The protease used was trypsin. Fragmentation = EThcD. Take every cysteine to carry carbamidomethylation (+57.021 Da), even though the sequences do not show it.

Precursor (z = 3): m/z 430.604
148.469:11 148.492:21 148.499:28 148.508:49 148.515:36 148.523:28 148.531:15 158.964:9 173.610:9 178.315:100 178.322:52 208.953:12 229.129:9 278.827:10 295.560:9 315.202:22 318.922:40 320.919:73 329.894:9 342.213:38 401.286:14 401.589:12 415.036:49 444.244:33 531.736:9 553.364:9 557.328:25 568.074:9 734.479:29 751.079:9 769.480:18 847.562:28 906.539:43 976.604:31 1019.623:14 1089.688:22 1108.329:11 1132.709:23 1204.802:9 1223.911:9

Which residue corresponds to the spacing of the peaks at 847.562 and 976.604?
The residue matching the gap of 129.042 is glutamate (E), residue mass 129.043.

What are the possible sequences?
SPLELLVHLLR
Est. probability: 0.99

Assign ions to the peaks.
315.202: c3, 401.286: y3, 401.589: y10^3, 444.244: c4, 557.328: c5, 734.479: z6, 769.480: c7, 847.562: z7, 906.539: c8, 976.604: z8, 1019.623: c9, 1089.688: z9, 1132.709: c10